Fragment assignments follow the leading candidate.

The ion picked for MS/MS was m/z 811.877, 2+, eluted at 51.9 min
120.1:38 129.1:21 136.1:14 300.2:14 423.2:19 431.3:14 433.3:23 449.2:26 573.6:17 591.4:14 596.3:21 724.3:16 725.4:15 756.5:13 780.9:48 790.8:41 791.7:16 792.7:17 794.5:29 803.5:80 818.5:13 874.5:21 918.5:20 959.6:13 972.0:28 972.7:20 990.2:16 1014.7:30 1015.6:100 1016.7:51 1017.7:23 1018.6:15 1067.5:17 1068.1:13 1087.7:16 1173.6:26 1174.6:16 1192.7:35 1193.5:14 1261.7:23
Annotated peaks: 449.2 y4, 596.3 y5, 724.3 y6, 1015.6 y9, 1173.6 y11, 1261.7 b12, 129.1 y1-H2O, 431.3 y4-H2O, 433.3 b4-NH3, 591.4 b6-NH3, 794.5 b8-H2O or y7-NH3, 120.1 imm F, 1016.7 y9 M+1
Candidate peptides:
1. QSFSSAGFSQFSSQK (fairly high, 90%)
PTMs: none | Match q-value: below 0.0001 | Protein match: ATP synthase F0 subunit 9, putative (TGME49_249720, A0A125YJV3) | Measured neutral mass: 1621.739 Da

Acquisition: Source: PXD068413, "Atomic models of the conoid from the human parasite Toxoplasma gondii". Species sampled: Toxoplasma gondii. enzyme=trypsin. These spectra were measured on Orbitrap Eclipse. Fragments were measured at unit resolution, so match them within 0.5 m/z.